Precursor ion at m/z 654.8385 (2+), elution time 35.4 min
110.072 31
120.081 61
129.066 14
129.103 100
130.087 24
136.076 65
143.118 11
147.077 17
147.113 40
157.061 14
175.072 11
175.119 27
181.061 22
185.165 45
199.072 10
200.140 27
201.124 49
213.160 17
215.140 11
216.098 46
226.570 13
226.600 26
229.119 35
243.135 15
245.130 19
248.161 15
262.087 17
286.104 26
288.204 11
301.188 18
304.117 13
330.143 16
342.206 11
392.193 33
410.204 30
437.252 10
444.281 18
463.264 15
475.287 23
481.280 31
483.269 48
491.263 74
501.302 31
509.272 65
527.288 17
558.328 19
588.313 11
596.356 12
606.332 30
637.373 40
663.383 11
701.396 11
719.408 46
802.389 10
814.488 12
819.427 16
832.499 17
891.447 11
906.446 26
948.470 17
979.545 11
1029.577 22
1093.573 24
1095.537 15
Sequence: SQNM[+15.9949]ILMGGLTK
Probability correct: 99%
Could also be: -
Formula: C54H97N15O18S2; Theoretical neutral mass: 1307.6577 Da; Intensity explained: 28%; Backbone bonds with an ion: 8 of 11; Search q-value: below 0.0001; Precursor neutral mass: 1307.662 Da
Ion assignments:
y1-18	129.103
y1-17	130.087
y1	147.113
b2-17	199.072
b2	216.098
y2	248.161
b3	330.143
y5	475.287
y6-18	588.313
y6	606.332
y7-18	701.396
y7	719.408
y8-18	814.488
y8	832.499
y9	979.545
y10-64	1029.577
y10	1093.573

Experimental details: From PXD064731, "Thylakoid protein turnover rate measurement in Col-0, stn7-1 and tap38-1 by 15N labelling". Source organism: Arabidopsis thaliana. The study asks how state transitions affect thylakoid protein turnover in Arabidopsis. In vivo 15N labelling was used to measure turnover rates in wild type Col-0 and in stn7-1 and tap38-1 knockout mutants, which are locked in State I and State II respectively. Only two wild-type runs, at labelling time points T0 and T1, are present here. Recorded for this sample: strain: Col-0; genotype: wild type; treatment: 15N metabolic labelling. The peptides result from digestion with trypsin. Fragmentation: HCD; instrument: Orbitrap Exploris 240.